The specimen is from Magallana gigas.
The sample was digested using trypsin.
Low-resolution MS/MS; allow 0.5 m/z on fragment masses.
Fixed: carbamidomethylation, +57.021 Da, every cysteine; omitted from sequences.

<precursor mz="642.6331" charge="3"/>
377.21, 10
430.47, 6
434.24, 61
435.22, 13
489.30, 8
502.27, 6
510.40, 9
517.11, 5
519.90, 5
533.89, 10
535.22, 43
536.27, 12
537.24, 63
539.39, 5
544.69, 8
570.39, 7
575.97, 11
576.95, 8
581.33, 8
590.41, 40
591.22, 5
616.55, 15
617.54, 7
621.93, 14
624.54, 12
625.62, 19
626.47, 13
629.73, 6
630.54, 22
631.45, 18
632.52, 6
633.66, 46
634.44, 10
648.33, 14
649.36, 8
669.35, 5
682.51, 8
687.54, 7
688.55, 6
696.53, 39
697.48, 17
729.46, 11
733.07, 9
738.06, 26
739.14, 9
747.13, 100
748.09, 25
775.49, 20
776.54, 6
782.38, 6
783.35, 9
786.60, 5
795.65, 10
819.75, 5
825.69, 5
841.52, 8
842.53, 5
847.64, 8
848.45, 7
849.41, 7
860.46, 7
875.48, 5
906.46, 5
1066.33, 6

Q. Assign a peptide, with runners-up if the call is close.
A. FEKDDDVGCIVLTGSDR (confidence 99%)

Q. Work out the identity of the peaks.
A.
y3 377.21
y4 434.24
y4 isotope 435.22
b9 2+ 533.89
y5 535.22
y5 isotope 536.27
y10 2+ 539.39
b10-H2O 2+ 581.33
b10 2+ 590.41
y6 648.33
b12 2+ 696.53
y7-H2O 729.46
b13-H2O 2+ 738.06
b13 2+ 747.13
b14 2+ 775.49
y8 860.46
b8 906.46
b9 1066.33

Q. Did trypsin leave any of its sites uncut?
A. 1; cleavage was missed after K3.

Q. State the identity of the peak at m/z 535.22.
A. The m/z 535.22 peak is y5, meaning the last 5 residues (TGSDR), charge 1+.

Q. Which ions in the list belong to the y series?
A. y3, y4, y5, y6, y8 and y10.